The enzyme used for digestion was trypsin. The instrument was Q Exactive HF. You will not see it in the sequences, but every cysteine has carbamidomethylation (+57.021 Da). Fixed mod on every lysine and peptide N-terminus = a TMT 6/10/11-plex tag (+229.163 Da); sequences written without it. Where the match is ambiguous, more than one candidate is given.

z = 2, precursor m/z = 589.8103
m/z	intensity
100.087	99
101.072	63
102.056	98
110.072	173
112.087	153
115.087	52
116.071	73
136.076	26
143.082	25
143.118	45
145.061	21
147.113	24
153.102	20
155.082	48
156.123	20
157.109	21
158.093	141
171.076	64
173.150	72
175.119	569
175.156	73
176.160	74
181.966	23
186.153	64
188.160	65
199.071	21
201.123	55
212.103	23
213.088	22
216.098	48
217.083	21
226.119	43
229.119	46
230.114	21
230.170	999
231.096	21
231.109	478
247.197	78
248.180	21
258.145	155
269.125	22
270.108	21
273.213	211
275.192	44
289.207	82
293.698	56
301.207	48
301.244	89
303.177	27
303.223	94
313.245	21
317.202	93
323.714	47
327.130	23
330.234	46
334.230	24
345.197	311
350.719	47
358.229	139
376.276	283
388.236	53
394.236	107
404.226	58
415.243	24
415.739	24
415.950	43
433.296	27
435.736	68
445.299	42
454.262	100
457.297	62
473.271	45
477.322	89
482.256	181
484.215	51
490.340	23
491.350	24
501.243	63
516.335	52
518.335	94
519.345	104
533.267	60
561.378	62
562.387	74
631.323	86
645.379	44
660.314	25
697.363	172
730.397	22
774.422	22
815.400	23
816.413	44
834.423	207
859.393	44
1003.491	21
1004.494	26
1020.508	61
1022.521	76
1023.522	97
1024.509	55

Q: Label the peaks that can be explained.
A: 175.119 y1 +R, 501.243 y5, 697.363 y7 +PV, 834.423 y8 +H, 345.197 b1 +D, 482.256 b2 +H, 1004.494 b8, 157.109 y1-H2O, 158.093 y1-NH3, 484.215 y5-NH3, 816.413 y8-H2O, 317.202 a1, 454.262 a2, 212.103 GPG internal, 270.108 PGD internal, 327.130 GPGD internal, 110.072 immonium H, 112.087 immonium R-NH3, 230.170 intact tag

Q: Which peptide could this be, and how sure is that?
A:
  DHPVGPGDR (probable)

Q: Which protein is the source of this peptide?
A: Proline-rich protein 33 (Prr33, Q8C494), residues 196 to 204.

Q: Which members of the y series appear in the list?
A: y1, y5, y7 and y8.

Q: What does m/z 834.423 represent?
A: m/z 834.423 corresponds to y8, i.e. the last 8 residues (HPVGPGDR), charge 1+.